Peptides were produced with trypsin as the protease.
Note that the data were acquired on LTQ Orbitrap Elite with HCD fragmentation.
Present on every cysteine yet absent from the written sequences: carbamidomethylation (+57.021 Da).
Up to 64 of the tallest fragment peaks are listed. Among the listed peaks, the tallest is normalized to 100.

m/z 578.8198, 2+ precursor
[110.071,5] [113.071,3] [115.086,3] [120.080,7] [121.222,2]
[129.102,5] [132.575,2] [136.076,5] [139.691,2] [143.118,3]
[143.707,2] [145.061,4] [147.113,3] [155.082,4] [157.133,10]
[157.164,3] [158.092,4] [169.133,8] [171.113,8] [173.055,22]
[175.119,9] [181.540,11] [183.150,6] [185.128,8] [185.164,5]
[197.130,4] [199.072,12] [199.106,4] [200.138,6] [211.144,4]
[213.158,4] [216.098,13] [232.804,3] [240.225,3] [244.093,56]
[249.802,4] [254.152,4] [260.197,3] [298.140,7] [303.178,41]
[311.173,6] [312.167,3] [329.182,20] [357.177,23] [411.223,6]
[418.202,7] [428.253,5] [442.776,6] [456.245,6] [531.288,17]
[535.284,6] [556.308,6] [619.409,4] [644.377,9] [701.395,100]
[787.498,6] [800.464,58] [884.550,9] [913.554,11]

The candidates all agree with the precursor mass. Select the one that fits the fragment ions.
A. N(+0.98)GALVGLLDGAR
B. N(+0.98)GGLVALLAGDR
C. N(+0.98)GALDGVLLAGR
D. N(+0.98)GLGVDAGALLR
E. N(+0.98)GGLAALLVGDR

Pick A, N(+0.98)GALVGLLDGAR. Matches (b and y ions) = 12 for A, 5 for B, 7 for C, 2 for D and 2 for E.

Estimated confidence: 98%
Assigned peaks:
143.118  int(GL-28)
145.061  a2
157.133  int(AL-28)
158.092  y1-17
171.113  int(GL)
173.055  b2
175.119  y1
185.128  int(AL)
185.164  int(LV-28)
213.158  int(LV)
216.098  a3
244.093  b3
303.178  y3
329.182  a4
357.177  b4
418.202  y4
428.253  a5
456.245  b5
531.288  y5
644.377  y6
701.395  y7
800.464  y8
913.554  y9